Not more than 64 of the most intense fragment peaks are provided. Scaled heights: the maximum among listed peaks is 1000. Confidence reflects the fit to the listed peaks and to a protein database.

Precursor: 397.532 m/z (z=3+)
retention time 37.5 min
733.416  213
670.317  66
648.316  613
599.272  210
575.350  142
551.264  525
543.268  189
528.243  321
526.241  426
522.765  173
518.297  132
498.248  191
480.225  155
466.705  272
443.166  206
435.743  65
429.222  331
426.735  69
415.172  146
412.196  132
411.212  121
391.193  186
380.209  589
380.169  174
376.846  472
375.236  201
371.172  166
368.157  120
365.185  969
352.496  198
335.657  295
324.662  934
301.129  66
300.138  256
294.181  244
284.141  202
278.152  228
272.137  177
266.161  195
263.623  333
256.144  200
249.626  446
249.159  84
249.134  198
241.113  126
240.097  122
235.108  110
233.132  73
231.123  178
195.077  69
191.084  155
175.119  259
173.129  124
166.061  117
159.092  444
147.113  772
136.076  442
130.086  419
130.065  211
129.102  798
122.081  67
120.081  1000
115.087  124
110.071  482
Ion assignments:
147.113,y1
278.152,y2
365.185,y3
551.264,y4
648.316,y5
324.662,y5++
266.161,b2
429.222,b3
543.268,b4
272.137,b4++
129.102,y1-H2O
130.086,y1-NH3
249.134,b2-NH3
411.212,b3-H2O
412.196,b3-NH3
526.241,b4-NH3
263.623,b4-NH3++
256.144,int PW-CO
284.141,int PW
301.129,int HY
371.172,int PWS
415.172,int HYN
110.071,Imm-H
136.076,Imm-Y
159.092,Imm-W
Top hit: KHYNPWSMK
Estimated probability: 99%
Alternatives: -
Modified residues: none
Calculated monoisotopic mass: 1189.5702 Da
Matched intensity: 54%
Source protein: Inositol hexakisphosphate kinase 2 (IP6K2, Q9UHH9)
Position in protein: 174-182
Protein's organism: Homo sapiens
Stretches of unproven order: K1-H2

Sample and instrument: Species sampled: Homo sapiens. Precursor fragmentation: HCD.